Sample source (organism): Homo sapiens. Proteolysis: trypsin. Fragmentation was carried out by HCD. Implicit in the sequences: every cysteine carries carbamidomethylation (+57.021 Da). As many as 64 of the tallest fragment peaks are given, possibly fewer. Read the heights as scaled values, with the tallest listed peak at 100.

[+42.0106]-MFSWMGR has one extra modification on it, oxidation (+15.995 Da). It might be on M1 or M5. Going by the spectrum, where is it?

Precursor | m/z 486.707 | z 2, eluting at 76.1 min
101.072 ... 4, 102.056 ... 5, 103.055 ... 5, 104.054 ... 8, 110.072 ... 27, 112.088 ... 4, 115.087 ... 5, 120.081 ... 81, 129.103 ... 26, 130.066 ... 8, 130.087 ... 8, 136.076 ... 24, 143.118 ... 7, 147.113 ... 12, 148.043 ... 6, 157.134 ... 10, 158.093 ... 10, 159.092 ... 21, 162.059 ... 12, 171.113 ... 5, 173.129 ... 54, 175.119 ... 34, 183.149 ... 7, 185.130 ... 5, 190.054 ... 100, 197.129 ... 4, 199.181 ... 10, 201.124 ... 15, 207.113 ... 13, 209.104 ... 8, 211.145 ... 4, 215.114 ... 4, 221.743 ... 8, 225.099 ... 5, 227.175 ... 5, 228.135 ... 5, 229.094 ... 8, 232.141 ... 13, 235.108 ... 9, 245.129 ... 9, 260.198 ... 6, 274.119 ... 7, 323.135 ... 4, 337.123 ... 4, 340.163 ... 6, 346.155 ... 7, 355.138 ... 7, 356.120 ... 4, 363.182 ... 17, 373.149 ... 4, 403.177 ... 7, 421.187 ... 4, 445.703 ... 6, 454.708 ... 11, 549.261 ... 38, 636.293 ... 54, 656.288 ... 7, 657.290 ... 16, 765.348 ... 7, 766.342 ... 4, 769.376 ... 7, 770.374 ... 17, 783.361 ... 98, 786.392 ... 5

The modification sits at M1, so the peptide is [+42.0106]-M[+15.9949]FSWMGR. ion(s): b1 at 190.054, y5 at 636.293 and y6 at 783.361 | fits: M1 | does not fit: M5.

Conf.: 0.99
Fragment assignments: Imm-M at 104.054, Imm-R-NH3 at 112.088, Imm-F at 120.081, y1-NH3 at 158.093, Imm-W at 159.092, a1 at 162.059, y1 at 175.119, b1 at 190.054, FS-CO internal at 207.113, y2-NH3 at 215.114, y2 at 232.141, FS internal at 235.108, SW internal at 274.119, b2 at 337.123, y3-NH3 at 346.155, y3 at 363.182, FSW-H2O internal at 403.177, FSW internal at 421.187, precursor-CH4SO++ at 454.708, y4 at 549.261, y5 at 636.293, y6-H2O at 765.348, y6-NH3 at 766.342, y6 at 783.361